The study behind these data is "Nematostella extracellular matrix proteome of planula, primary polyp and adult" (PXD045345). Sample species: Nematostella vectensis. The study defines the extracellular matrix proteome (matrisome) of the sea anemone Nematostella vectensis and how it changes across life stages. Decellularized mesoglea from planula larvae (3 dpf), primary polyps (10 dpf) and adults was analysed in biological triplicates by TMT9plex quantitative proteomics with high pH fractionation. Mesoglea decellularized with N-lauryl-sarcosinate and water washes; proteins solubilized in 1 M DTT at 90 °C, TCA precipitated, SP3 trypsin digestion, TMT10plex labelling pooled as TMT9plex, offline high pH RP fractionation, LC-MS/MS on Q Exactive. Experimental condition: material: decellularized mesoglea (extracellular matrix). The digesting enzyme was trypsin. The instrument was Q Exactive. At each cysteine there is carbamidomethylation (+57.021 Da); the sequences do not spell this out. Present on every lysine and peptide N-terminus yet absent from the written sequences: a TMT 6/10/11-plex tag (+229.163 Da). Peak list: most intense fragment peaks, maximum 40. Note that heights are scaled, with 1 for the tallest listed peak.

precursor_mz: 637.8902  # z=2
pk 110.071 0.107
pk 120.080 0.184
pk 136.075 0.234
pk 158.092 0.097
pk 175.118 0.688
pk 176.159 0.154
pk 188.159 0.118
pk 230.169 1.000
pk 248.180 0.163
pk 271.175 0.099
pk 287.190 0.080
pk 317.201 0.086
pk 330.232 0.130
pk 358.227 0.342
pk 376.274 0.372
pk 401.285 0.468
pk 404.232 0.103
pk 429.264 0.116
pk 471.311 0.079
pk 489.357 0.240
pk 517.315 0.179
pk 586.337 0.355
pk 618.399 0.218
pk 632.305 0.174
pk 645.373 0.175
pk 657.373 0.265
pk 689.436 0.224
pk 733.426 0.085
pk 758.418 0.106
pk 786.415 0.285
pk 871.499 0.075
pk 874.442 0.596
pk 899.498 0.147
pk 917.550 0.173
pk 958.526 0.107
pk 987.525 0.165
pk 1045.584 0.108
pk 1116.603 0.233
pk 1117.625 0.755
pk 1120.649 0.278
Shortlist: {"GALDAELK": "near certain, 99%"}
Modified residues: only the fixed ones
Chemical formula: C51[13C]8H101N11[15N]2O17
Calculated mass: 1273.7647 Da
Precursor error: +0.9 ppm
Intensity explained: 43%
Backbone bonds with an ion: 7 of 7
Precursor neutral mass: 1273.766 Da
Peak annotations:
- y1 +K, 376.274
- y2 +L, 489.357
- y3 +E, 618.399
- y4 +A, 689.436
- y6 +LD, 917.550
- b1 +G, 287.190
- b2 +A, 358.227
- b3 +L, 471.311
- b4 +D, 586.337
- b5 +A, 657.373
- b6 +E, 786.415
- b7 +L, 899.498
- a2, 330.232
- a6, 758.418
- a7, 871.499
- cleaved tag, 230.169